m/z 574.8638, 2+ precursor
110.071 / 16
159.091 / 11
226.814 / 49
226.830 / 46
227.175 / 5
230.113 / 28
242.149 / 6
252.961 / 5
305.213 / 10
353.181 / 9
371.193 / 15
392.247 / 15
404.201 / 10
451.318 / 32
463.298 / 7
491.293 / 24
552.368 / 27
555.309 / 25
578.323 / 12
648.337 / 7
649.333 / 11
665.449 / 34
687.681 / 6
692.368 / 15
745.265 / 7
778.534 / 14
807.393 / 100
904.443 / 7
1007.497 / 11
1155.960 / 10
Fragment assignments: 665.449 y3; 451.318 y1; 552.368 y2; 371.193 b3; 778.534 y4; 305.213 intact tag; 353.181 b3-H2O
Assignment: (ac)-VTQILTK(tmtpro)
Estimated confidence: 0.98
Runners-up: n/a
Mods: acetylation on the N-terminus and a TMTpro tag on K7
Elemental formula: C46[13C]7H94N10[15N]2O15
Theoretical neutral mass: 1147.7137 Da
Precursor mass error: -0.6 ppm
Explained intensity: 25%
Bonds covered: 4 of 6
From protein: Protein translocase subunit SecA (secA, Q6MR29)
Taxon: Bdellovibrio bacteriovorus

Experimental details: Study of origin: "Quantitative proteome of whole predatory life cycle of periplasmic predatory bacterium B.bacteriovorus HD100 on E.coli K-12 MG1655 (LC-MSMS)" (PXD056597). Origin (species): Bdellovibrio bacteriovorus HD100. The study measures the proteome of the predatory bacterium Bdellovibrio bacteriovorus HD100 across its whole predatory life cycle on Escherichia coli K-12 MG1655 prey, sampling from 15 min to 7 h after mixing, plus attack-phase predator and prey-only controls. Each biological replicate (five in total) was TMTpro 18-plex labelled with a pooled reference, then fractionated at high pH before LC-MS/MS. Conditions of this sample: strain: HD100 and K-12 MG1655; material: cell pellet; genotype: wild type; medium: Ca/HEPES buffer. The peptides result from digestion with trypsin. Run on Orbitrap Fusion Lumos.